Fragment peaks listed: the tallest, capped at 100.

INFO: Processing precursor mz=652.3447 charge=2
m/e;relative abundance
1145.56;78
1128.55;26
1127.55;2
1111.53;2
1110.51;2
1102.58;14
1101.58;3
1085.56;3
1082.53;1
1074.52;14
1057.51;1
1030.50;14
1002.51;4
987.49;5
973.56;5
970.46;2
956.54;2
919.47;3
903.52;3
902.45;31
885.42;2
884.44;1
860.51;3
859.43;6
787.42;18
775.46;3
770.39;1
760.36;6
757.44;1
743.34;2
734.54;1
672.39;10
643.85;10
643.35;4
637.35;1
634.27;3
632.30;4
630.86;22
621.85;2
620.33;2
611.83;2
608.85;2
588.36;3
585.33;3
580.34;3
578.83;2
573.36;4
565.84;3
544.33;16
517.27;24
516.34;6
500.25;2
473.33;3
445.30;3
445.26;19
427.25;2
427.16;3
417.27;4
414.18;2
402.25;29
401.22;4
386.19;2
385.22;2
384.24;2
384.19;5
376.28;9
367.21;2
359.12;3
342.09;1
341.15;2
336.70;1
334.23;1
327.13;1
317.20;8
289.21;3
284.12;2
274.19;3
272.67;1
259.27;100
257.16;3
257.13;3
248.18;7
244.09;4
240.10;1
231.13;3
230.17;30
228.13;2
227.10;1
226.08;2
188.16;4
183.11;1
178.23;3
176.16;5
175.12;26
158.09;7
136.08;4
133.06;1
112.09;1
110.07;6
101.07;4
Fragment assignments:
| m/z | ion |
|---|---|
| 175.12 | y1+ |
| 274.19 | y2+ |
| 402.25 | y3+ |
| 517.27 | y4+ |
| 632.30 | y5+ |
| 760.36 | y6+ |
| 859.43 | y7+ |
| 987.49 | y8+ |
| 317.20 | b1+ |
| 445.26 | b2+ |
| 544.33 | b3+ |
| 672.39 | b4+ |
| 787.42 | b5+ |
| 902.45 | b6+ |
| 1030.50 | b7+ |
| 158.09 | y1-NH3+ |
| 257.16 | y2-NH3+ |
| 384.24 | y3-H2O+ |
| 385.22 | y3-NH3+ |
| 500.25 | y4-NH3+ |
| 743.34 | y6-NH3+ |
| 970.46 | y8-NH3+ |
| 427.25 | b2-H2O+ |
| 770.39 | b5-NH3+ |
| 884.44 | b6-H2O+ |
| 885.42 | b6-NH3+ |
| 289.21 | a1+ |
| 417.27 | a2+ |
| 516.34 | a3+ |
| 1002.51 | a7+ |
| 359.12 | QDD internal |
| 101.07 | imm. Q |
| 112.09 | imm. R-NH3 |
| 230.17 | intact tag |
Best hit: [TMT6plex]-SQVQDDQVR [very high, 99%]
Mods: a TMT 6/10/11-plex tag on the N-terminus | Error: +1.4 ppm | Explained intensity: 41% | Taxon: Bacillus subtilis | Residues whose order the peaks leave open: none

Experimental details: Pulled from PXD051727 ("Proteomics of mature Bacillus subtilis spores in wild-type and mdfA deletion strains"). Sampled organism(s): Bacillus subtilis PY79. Sample details: strain: PY79; material: mature spores; extract: high pH reversed-phase peptide fraction; fraction: 1. The proteins were cleaved with trypsin. Instrument of acquisition: Orbitrap Fusion.